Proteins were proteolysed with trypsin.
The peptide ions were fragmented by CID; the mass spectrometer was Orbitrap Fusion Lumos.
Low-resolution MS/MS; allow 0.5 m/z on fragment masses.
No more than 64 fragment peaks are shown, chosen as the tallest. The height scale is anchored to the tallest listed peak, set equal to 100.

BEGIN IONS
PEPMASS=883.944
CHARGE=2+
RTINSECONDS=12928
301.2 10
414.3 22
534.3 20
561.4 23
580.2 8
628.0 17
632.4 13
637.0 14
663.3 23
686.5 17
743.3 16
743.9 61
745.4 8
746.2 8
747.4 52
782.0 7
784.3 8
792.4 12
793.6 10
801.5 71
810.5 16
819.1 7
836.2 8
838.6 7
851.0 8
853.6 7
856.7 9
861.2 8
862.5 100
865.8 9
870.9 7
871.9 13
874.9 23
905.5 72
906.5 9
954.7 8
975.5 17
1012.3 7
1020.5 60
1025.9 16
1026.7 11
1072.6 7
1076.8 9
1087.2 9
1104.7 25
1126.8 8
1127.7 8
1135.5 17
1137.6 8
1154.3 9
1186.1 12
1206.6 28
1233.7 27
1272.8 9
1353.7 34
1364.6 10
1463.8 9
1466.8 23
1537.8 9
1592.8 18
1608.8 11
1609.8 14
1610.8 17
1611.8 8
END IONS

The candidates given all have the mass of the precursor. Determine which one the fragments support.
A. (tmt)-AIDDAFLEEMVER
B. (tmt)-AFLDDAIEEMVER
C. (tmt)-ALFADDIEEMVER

Selected: C, (tmt)-ALFADDIEEMVER. b and y ions matched: 15 for A, 15 for B and 21 for C.

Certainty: almost certain
Peaks accounted for:
b1	301.2
b2	414.3
y4	534.3
b3	561.4
b4	632.4
y5	663.3
b5	747.4
y6	792.4
b6	862.5
parent-H2O^2	874.9
y7	905.5
y7 M+1	906.5
b7	975.5
y8	1020.5
b8	1104.7
y9	1135.5
y10	1206.6
b9	1233.7
y11	1353.7
b10	1364.6
b11	1463.8
y12	1466.8
b12	1592.8